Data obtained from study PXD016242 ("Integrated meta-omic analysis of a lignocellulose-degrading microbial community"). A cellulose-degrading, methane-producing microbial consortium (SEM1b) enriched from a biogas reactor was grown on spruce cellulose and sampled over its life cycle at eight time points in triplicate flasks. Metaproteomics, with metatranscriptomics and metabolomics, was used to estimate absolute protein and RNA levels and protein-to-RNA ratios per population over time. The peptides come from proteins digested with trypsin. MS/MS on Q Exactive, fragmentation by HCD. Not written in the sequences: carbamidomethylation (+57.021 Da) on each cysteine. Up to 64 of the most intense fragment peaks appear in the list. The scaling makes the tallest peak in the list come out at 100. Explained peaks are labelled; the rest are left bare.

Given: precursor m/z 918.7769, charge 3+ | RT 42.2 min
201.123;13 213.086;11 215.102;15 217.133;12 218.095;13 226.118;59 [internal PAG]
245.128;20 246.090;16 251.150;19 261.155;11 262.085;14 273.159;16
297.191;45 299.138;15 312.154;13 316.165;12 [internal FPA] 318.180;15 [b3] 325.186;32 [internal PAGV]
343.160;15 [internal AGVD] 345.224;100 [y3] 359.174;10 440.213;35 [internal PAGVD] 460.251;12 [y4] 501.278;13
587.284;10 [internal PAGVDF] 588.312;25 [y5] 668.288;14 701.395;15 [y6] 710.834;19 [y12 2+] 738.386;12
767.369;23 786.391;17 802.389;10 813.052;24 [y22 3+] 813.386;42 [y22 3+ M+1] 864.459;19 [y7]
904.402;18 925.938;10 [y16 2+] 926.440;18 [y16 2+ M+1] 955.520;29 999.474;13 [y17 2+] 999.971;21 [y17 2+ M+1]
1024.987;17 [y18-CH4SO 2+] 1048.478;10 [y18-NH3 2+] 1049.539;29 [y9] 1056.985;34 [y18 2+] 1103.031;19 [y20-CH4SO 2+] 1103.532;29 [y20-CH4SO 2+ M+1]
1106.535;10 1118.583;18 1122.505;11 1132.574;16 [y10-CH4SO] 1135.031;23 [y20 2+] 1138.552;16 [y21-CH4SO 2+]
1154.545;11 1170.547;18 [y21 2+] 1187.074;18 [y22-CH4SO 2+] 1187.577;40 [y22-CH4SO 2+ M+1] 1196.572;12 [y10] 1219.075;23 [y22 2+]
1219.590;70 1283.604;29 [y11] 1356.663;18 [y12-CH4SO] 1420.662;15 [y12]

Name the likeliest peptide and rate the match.
#1 GIFPAGVDFTTDLHSM(ox)GQYIQDGLR | 99%